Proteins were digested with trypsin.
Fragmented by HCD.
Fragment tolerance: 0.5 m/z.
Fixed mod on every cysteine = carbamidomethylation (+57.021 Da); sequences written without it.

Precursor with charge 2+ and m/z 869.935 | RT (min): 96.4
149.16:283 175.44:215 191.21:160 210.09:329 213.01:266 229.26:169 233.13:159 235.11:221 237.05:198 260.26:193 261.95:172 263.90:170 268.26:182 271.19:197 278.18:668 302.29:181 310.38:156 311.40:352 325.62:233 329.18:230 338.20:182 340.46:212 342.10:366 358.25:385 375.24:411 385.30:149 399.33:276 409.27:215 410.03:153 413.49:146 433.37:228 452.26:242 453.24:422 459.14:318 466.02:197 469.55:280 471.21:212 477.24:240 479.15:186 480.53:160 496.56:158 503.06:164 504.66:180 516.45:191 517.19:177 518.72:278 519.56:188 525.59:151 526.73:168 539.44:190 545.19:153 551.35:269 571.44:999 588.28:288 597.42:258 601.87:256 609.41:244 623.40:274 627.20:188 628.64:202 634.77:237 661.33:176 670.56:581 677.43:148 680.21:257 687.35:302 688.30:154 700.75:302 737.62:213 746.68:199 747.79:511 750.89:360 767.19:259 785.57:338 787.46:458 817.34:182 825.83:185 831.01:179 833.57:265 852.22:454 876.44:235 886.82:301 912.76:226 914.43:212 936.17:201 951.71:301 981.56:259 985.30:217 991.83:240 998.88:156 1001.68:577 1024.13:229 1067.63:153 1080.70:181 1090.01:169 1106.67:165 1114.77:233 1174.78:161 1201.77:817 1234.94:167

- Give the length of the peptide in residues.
  Length: 16 residues.

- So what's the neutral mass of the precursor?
  Take the m/z, subtract 1.00728, multiply what remains by 2, and you get 1737.855 Da.

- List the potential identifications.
  GGYFISLDTVDPVAER (confidence 98%)

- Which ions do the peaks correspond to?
  175.44 y1 +R
375.24 y3 +AE
571.44 y5 +PV
785.57 y7 +VD
886.82 y8 +T
1001.68 y9 +D
1114.77 y10 +L
1201.77 y11 +S
278.18 b3 +GGY
260.26 b3-H2O
597.42 a6

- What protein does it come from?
  Aspartate aminotransferase (DR_1579, Q9RU17), residues 372 to 387.